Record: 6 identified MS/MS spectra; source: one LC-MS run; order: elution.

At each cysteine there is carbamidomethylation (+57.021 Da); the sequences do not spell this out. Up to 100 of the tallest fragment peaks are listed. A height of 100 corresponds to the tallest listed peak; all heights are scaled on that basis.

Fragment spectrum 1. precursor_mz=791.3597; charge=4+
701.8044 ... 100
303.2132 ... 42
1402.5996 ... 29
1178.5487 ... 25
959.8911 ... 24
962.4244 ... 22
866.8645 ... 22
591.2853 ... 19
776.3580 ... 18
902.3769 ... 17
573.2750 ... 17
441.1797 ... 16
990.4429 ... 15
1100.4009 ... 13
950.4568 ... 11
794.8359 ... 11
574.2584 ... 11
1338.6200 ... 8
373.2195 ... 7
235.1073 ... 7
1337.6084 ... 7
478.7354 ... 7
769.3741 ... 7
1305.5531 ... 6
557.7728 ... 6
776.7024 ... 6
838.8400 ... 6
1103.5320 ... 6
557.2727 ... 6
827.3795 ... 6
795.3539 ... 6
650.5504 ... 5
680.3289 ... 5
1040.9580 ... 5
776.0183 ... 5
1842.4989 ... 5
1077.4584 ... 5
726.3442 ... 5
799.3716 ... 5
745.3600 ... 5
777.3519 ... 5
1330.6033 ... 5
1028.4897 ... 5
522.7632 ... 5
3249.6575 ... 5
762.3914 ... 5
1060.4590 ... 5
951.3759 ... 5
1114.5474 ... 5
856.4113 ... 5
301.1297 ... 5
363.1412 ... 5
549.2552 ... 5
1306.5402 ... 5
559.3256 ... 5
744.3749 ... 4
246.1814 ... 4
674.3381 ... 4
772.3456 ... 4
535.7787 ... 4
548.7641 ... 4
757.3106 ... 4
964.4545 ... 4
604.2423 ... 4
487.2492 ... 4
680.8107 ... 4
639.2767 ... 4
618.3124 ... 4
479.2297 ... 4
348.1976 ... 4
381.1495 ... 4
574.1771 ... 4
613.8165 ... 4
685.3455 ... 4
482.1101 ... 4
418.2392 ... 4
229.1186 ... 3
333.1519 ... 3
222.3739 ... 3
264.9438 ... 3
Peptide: QDHPLPGK(+43.01)GASLDAGSGEPPMDYHEDDKR [confident, 99%]
Chemical formula: C132H200N40O49S | Share of listed intensity explained: 60% | Bond coverage: 17 of 28 | Protein: Anoctamin-1 (ANO1, Q5XXA6) | Protein positions: 97-125 | Taxon: Homo sapiens | Neutral mass: 3161.410 Da
Ions assigned:
ion	m/z
y2	303.2132
y3	418.2392
y6	799.3716
y7	962.4244
y8	1077.4584
y10	1305.5531
y11	1402.5996
y11++	701.8044
y13++	794.8359
y15++	866.8645
y16++	902.3769
y17++	959.8911
b3	381.1495
b5	591.2853
b7	745.3600
b9++	487.2492
b10++	522.7632
b13++	680.3289
b15++	744.3749
y12-H2O++	757.3106
y17-NH3++	951.3759
b3-H2O	363.1412
b5-H2O	573.2750
b5-NH3	574.2584
b9-NH3++	478.7354
b11-H2O++	557.2727
b11-NH3++	557.7728
b12-H2O++	613.8165
internal-LD	229.1186
internal-YH	301.1297
internal-PPMD	441.1797
internal-PPMDY	604.2423

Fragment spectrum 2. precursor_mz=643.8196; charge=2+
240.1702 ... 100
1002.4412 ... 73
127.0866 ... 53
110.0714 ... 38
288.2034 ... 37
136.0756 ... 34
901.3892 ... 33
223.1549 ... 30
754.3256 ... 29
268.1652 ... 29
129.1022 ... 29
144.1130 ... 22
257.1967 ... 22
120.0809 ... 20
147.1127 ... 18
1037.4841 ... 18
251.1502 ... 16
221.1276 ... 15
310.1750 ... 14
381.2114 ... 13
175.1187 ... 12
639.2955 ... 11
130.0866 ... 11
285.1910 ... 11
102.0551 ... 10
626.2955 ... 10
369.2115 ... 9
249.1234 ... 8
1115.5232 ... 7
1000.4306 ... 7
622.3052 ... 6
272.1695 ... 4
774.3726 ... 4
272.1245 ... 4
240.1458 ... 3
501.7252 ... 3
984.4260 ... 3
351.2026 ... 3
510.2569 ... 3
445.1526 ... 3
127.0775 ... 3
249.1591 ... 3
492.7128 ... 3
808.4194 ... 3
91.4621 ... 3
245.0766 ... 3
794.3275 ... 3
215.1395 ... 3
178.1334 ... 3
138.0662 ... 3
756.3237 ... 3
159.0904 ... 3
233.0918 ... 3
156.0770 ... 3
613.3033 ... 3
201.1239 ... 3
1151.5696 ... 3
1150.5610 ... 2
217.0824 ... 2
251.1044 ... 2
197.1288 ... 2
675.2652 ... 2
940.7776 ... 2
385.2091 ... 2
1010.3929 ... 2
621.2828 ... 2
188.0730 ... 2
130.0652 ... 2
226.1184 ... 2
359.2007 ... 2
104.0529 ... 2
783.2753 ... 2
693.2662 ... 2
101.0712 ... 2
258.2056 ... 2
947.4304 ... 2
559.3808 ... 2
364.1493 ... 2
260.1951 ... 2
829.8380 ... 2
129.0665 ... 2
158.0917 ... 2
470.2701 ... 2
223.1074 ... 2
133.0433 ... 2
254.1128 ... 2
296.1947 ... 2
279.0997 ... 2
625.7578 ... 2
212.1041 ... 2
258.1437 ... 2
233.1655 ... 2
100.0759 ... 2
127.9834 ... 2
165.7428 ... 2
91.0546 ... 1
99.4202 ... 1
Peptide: (+43.01)-KLTFDEEAYK [probable, 95%]
Chemical formula: C58H87N13O20 | Share of listed intensity explained: 50% | Bond coverage: 9 of 9 | Protein: Protein HTATIP2 (HTATIP2, Q9BUP3) | Protein positions: 54-63 | Taxon: Homo sapiens | Neutral mass: 1285.625 Da
Ions assigned:
ion	m/z
y1	147.1127
y2	310.1750
y3	381.2114
y4	510.2569
y5	639.2955
y6	754.3256
y7	901.3892
y8	1002.4412
y8++	501.7252
y9	1115.5232
b2	285.1910
y1-H2O	129.1022
y1-NH3	130.0866
y5-H2O	621.2828
y8-H2O	984.4260
y8-H2O++	492.7128
b2-NH3	268.1652
b3-NH3	369.2115
a1	144.1130
a2	257.1967
internal-LT-H2O	197.1288
internal-LT	215.1395
internal-DE-CO	217.0824
internal-TF-CO	221.1276
internal-DE	245.0766
internal-TF	249.1234
internal-TFD	364.1493
internal-DEEA	445.1526
imm. E	102.0551
imm. F	120.0809
imm. Y	136.0756

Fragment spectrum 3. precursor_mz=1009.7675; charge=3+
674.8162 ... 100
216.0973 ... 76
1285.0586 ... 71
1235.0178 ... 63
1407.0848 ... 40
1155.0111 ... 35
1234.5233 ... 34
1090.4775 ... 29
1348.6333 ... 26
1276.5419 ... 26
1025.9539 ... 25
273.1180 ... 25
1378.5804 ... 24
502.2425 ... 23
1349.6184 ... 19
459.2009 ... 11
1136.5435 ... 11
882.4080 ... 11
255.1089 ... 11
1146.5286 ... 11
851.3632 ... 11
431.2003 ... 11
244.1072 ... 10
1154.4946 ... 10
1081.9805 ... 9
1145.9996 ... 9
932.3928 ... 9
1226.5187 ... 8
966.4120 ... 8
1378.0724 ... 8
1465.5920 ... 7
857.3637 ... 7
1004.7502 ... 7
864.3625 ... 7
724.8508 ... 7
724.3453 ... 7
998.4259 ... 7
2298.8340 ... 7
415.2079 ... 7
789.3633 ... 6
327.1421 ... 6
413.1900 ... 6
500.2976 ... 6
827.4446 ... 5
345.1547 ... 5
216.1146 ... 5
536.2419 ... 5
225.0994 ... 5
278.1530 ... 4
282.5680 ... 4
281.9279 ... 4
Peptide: NTGWTCQECQEWVPDRESYVSHMK [confident, 99%]
Chemical formula: C128H187N37O43S3 | Share of listed intensity explained: 74% | Bond coverage: 13 of 23 | Protein: Zinc finger protein 592 (ZNF592, Q92610) | Protein positions: 980-1003 | Taxon: Homo sapiens | Neutral mass: 3026.281 Da
Ions assigned:
ion	m/z
y2	278.1530
y3	415.2079
y4	502.2425
y9	1136.5435
y11	1348.6333
y11++	674.8162
y12++	724.3453
y16++	1025.9539
y17++	1090.4775
y18++	1154.4946
y19++	1234.5233
y20++	1285.0586
y21++	1378.0724
b2	216.0973
b3	273.1180
b4	459.2009
y17-NH3++	1081.9805
y18-NH3++	1145.9996
y20-NH3++	1276.5419
b3-H2O	255.1089
a4	431.2003
internal-SH	225.0994
internal-GW	244.1072
internal-TGW-H2O	327.1421
internal-TGW	345.1547
internal-RESY	536.2419
y12++ isotope	724.8508
y19++ isotope	1235.0178
y21++ isotope	1378.5804

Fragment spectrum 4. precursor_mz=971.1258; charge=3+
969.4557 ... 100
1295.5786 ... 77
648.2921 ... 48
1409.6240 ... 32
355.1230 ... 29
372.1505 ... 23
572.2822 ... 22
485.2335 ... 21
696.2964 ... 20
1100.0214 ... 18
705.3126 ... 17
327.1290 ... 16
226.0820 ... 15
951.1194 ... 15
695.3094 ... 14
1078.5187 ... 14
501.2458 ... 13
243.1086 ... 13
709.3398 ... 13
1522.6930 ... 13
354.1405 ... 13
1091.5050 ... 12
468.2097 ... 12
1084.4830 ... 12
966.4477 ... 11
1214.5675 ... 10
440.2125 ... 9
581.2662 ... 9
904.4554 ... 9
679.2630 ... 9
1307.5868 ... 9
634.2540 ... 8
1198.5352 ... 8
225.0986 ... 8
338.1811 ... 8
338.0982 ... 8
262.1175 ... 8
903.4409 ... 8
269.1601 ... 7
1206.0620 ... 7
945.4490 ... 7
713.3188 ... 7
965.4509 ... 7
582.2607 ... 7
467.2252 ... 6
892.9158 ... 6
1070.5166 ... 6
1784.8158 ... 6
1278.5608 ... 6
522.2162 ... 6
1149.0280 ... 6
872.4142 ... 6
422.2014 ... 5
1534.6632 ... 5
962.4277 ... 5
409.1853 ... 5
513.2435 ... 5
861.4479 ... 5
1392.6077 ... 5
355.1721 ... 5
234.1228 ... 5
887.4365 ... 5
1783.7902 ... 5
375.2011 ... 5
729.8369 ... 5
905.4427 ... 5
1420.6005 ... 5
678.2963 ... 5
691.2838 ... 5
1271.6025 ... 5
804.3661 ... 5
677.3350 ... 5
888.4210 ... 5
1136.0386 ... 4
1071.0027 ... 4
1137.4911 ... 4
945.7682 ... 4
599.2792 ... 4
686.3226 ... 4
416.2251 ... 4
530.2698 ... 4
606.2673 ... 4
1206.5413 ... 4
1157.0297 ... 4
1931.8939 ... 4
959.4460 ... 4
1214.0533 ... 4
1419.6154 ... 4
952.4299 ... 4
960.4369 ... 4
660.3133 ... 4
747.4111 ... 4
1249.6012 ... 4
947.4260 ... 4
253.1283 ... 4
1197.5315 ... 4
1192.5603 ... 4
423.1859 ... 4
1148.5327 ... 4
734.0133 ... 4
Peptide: QNEINNPK(+43.01)FNFLNPNDPYHAYYR [confident, 99%]
Chemical formula: C132H183N37O39 | Share of listed intensity explained: 70% | Bond coverage: 15 of 22 | Protein: Splicing factor 3A subunit 1 (SF3A1, Q15459) | Protein positions: 73-95 | Taxon: Homo sapiens | Neutral mass: 2910.356 Da
Ions assigned:
ion	m/z
y2	338.1811
y3	501.2458
y4	572.2822
y5	709.3398
y5++	355.1721
y7	969.4557
y8	1084.4830
y9	1198.5352
y10	1295.5786
y10++	648.2921
y11	1409.6240
y11++	705.3126
y12	1522.6930
y17++	1100.0214
y18++	1157.0297
y19++	1214.0533
b2	243.1086
b3	372.1505
b4	485.2335
b5	599.2792
b6	713.3188
b20++	1206.0620
y7-NH3	952.4299
y10-NH3	1278.5608
y11-NH3	1392.6077
y17-NH3++	1091.5050
y18-NH3++	1148.5327
b2-H2O	225.0986
b2-NH3	226.0820
b3-H2O	354.1405
b3-NH3	355.1230
b4-H2O	467.2252
b4-NH3	468.2097
b5-H2O	581.2662
b6-H2O	695.3094
b6-NH3	696.2964
b11-H2O++	686.3226
b15-H2O++	905.4427
precursor-NH3+++	965.4509
internal-FN-CO	234.1228
internal-FN	262.1175
internal-PK(+43.01)	269.1601
internal-PND	327.1290
internal-NFL	375.2011
internal-FNF	409.1853
internal-PK(+43.01)F	416.2251
internal-NPK(+43.01)F	530.2698
internal-PK(+43.01)FNF	677.3350
y18-NH3++ isotope	1149.0280

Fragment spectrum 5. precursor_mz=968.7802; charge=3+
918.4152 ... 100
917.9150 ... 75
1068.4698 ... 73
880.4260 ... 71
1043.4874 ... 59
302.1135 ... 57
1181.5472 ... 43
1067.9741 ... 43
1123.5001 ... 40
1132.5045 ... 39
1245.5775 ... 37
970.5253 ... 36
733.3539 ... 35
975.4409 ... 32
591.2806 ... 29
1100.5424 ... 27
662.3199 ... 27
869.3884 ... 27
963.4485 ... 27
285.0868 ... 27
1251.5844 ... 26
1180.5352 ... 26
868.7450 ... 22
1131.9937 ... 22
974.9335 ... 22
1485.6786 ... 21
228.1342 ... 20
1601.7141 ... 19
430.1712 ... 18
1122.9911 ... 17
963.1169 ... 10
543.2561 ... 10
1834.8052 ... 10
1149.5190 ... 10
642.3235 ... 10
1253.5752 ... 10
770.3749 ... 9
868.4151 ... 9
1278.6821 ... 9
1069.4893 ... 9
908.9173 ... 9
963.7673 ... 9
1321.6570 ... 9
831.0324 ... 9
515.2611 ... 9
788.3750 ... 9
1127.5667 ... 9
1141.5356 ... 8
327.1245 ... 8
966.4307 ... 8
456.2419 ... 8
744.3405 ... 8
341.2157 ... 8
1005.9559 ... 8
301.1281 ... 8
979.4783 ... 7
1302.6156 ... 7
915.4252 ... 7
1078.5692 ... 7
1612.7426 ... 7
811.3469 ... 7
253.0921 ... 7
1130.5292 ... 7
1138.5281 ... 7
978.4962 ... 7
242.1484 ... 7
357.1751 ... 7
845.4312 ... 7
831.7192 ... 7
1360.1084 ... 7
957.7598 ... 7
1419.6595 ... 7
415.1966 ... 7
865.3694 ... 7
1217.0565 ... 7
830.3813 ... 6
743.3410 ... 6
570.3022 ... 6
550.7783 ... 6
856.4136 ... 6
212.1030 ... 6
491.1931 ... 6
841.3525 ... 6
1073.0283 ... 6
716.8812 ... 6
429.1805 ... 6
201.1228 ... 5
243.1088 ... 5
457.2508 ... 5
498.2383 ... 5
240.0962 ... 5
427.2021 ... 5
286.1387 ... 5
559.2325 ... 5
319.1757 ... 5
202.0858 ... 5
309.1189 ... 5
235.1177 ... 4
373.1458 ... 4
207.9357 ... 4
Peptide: WDIGAVQWNPHDSFAHYFAASSNQR [confident, 99%]
Chemical formula: C132H178N38O38 | Share of listed intensity explained: 68% | Bond coverage: 17 of 24 | Protein: GATOR2 complex protein WDR59 (WDR59, Q6PJI9) | Protein positions: 60-84 | Taxon: Homo sapiens | Neutral mass: 2903.319 Da
Ions assigned:
ion	m/z
y5	591.2806
y6	662.3199
y7	733.3539
y8	880.4260
y9	1043.4874
y10	1180.5352
y11	1251.5844
y13	1485.6786
y13++	743.3410
y15++	869.3884
y16	1834.8052
y16++	917.9150
y17++	974.9335
y18++	1067.9741
y19++	1131.9937
y20++	1181.5472
y21++	1217.0565
y22++	1245.5775
b2	302.1135
b3	415.1966
b5	543.2561
b6	642.3235
b7	770.3749
b12	1419.6595
y16-H2O++	908.9173
y17-NH3++	966.4307
y19-H2O++	1122.9911
y19-NH3++	1123.5001
a5	515.2611
internal-NP	212.1030
internal-VQ	228.1342
internal-PH	235.1177
internal-IGA	242.1484
internal-NQ	243.1088
internal-HD	253.0921
internal-DIG	286.1387
internal-WN	301.1281
internal-IGAV	341.2157
internal-DIGA	357.1751
y16++ isotope	918.4152
y17++ isotope	975.4409
y18++ isotope	1068.4698
y19++ isotope	1132.5045

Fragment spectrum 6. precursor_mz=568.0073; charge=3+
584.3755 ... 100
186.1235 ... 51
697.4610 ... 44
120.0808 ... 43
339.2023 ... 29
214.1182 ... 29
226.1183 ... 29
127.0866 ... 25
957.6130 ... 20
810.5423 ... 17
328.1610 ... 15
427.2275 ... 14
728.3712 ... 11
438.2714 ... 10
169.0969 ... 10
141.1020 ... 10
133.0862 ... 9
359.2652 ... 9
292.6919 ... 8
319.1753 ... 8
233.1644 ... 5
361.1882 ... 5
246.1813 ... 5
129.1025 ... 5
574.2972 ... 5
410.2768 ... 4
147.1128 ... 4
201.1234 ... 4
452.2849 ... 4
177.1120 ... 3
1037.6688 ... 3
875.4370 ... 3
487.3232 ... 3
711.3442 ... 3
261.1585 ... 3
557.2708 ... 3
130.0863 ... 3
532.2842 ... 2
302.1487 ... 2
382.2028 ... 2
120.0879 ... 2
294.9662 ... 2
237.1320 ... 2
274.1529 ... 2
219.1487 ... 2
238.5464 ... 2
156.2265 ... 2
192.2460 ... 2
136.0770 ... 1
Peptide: NVNVFK(+43.01)FIIPQIVK [confident, 99%]
Chemical formula: C82H132N20O19 | Share of listed intensity explained: 84% | Bond coverage: 12 of 13 | Protein: L-lactate dehydrogenase B chain (LDHB, P07195) | Protein positions: 114-127 | Taxon: Homo sapiens | Neutral mass: 1701.000 Da
Ions assigned:
ion	m/z
y1	147.1128
y2	246.1813
y3	359.2652
y4	487.3232
y5	584.3755
y5++	292.6919
y6	697.4610
y7	810.5423
y8	957.6130
b2	214.1182
b3	328.1610
b4	427.2275
b5	574.2972
y1-H2O	129.1025
y1-NH3	130.0863
b5-NH3	557.2708
b6-NH3	728.3712
b7-NH3	875.4370
a2	186.1235
internal-PQ	226.1183
internal-FI-CO	233.1644
internal-FI	261.1585
internal-FK(+43.01)	319.1753
internal-IPQ	339.2023
internal-NVF	361.1882
internal-PQIV	438.2714
internal-IIPQ	452.2849
internal-NVFK(+43.01)	532.2842
imm. F	120.0808

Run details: Species sampled: Homo sapiens. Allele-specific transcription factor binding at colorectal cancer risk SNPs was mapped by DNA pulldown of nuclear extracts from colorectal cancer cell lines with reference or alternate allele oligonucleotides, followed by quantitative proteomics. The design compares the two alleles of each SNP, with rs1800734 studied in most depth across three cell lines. Experimental condition: strain: LoVo. The sample was digested using trypsin. MS/MS fragmentation: HCD.